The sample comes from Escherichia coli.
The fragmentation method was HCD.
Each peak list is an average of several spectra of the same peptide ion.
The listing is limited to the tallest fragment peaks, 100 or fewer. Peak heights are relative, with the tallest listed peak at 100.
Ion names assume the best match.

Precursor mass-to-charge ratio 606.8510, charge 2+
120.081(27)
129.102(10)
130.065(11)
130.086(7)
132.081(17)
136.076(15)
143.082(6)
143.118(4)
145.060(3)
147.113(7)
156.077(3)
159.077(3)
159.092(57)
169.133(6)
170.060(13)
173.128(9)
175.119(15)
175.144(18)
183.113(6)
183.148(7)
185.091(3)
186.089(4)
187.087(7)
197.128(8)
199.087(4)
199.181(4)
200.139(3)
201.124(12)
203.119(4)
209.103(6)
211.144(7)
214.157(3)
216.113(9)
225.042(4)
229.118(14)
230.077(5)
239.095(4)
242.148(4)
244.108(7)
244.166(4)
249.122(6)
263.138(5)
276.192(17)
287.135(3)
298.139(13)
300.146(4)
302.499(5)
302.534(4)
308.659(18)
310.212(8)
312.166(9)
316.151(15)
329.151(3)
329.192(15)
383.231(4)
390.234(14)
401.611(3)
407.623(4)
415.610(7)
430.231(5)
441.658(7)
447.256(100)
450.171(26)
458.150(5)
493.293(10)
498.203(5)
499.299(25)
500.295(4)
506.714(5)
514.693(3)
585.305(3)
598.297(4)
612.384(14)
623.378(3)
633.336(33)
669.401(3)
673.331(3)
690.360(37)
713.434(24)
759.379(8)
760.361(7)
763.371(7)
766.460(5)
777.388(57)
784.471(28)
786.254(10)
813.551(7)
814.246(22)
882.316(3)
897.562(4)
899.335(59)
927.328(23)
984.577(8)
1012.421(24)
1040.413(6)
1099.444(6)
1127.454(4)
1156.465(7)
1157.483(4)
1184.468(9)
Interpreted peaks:
175.119 y_1
329.192 y_3
499.299 y_5
612.384 y_6
713.434 y_7
784.471 y_8
897.562 y_9
984.577 y_10
229.118 b_2
316.151 b_3
312.166 y_3-NH3
766.460 y_8-H2O
298.139 b_3-H2O
201.124 a_2
500.295 y_5 iso1
Peptide candidates:
- LDSLATLGLPGR: 99%
Modifications: none
Formula: C53H93N15O17
Monoisotopic mass: 1211.6874 Da
Share of listed intensity explained: 18%
Taxon: Escherichia coli
Order not shown by the fragments: L1-D2, G8-L9, P10-G11